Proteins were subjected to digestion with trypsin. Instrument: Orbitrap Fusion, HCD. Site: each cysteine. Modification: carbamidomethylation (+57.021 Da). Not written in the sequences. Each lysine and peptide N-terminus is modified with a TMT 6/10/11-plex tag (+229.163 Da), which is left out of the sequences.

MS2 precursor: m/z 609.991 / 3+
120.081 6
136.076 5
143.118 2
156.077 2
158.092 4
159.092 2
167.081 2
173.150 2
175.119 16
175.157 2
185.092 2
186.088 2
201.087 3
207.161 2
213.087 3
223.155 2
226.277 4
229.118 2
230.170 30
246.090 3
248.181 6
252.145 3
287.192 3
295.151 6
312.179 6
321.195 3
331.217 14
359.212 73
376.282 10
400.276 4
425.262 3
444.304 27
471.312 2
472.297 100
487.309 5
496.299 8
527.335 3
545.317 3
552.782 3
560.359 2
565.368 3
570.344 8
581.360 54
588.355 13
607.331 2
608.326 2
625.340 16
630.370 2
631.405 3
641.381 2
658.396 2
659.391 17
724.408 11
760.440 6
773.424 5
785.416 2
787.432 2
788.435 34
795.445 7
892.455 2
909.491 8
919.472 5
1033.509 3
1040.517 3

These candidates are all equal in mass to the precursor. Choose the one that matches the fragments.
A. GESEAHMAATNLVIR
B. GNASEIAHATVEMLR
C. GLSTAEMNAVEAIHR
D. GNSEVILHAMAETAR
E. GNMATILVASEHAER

Answer: C
The b and y ions that match come to 2 for A, 2 for B, 16 for C, 2 for D and 2 for E.

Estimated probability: 99%
Fragment ions: 158.092: y1-NH3 | 175.119: y1 | 230.170: tag ion | 287.192: b1 | 295.151: y2-NH3 | 312.179: y2 | 400.276: b2 | 425.262: y3 | 487.309: b3 | 496.299: y4 | 560.359: a4 | 570.344: b4-H2O | 588.355: b4 | 607.331: y5-H2O | 625.340: y5 | 641.381: b5-H2O | 659.391: b5 | 724.408: y6 | 760.440: a6 | 788.435: b6 | 795.445: y7 | 892.455: y8-NH3 | 909.491: y8 | 919.472: b7 | 1033.509: b8